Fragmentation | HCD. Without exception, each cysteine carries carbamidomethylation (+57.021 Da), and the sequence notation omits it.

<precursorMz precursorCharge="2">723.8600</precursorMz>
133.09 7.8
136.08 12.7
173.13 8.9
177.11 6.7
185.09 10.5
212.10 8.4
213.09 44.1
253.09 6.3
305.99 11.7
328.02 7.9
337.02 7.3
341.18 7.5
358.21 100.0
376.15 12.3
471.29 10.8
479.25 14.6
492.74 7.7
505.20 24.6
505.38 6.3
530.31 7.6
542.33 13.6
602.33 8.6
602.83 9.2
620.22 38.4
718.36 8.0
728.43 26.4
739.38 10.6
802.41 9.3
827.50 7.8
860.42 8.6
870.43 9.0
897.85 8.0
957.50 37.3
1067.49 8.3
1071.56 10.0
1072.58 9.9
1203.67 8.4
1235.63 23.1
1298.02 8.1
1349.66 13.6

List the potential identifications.
PDYEDVSVALPNK [0.99]

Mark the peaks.
136.08: immonium Y, 185.09: a2, 212.10: int(PN), 213.09: b2, 341.18: y3-NH3, 358.21: y3, 376.15: b3, 471.29: y4, 505.20: b4, 542.33: y5, 620.22: b5, 728.43: y7, 827.50: y8, 1071.56: y10, 1349.66: y12